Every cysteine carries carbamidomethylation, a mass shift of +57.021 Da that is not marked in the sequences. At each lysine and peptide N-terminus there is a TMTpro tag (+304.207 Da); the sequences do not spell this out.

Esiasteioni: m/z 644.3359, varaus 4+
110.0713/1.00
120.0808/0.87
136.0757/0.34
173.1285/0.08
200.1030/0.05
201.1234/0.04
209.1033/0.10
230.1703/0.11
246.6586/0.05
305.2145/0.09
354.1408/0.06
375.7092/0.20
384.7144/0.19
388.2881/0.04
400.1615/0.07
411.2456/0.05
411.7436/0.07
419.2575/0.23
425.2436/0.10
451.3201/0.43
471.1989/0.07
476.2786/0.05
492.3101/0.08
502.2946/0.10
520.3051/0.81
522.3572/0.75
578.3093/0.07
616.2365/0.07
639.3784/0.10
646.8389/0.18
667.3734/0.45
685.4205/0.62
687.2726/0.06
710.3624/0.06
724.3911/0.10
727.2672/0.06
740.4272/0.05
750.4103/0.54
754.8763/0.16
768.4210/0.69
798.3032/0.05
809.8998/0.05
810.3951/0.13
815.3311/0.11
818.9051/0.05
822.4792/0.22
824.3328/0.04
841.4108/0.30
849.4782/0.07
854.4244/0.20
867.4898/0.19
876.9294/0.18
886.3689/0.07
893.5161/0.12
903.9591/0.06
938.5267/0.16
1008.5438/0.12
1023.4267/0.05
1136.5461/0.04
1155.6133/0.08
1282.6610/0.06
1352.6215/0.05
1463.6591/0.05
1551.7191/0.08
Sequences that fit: {"NTFTVAQSEHFDAHYAK": 0.99}
Chemical formula: C104[13C]14H174N26[15N]4O34
Explained intensity: 86%
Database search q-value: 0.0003
Neutral mass: 2573.314 Da
Residues whose order the peaks leave open: S8-E9
What each peak is: 451.3201 y1; 522.3572 y2; 685.4205 y3; 822.4792 y4; 411.7436 y4(2+); 893.5161 y5; 1008.5438 y6; 1155.6133 y7; 578.3093 y7(2+); 646.8389 y8(2+); 754.8763 y10(2+); 818.9051 y11(2+); 854.4244 y12(2+); 903.9591 y13(2+); 419.2575 b1; 520.3051 b2; 667.3734 b3; 768.4210 b4; 867.4898 b5; 938.5267 b6; 1282.6610 b9; 710.3624 b10(2+); 841.4108 b12(2+); 876.9294 b13(2+); 809.8998 y11-H2O(2+); 810.3951 y11-NH3(2+); 502.2946 b2-H2O; 750.4103 b4-H2O; 849.4782 b5-H2O; 492.3101 a2; 639.3784 a3; 740.4272 a4; 173.1285 int. TV-CO; 200.1030 int. AQ; 201.1234 int. TV; 209.1033 int. AH; 354.1408 int. SEH; 400.1615 int. HFD; 471.1989 int. HFDA; 110.0713 imm. H; 120.0808 imm. F; 136.0757 imm. Y; 305.2145 intact tag

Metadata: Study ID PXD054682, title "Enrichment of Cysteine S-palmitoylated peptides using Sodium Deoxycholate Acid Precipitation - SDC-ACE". The study's record names Acyrthosiphon pisum and Mus musculus. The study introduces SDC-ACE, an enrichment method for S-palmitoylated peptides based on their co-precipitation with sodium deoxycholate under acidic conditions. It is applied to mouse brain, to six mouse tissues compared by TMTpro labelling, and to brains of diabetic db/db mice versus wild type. The sample: material: tissue membrane protein fraction (pooled TMT mix of six tissues); tmt channels: kidney, heart, brain, liver, brown adipose tissue, white adipose tissue (2 replicates each), tissue mixture; extract: SDC-ACE enriched de-palmitoylated peptides; method: TMTpro labelling, high pH RP fractionation, Orbitrap Exploris 480, HCD; fraction: high pH fraction 05. The protein sample was treated with trypsin for digestion. Fragmentation type: HCD.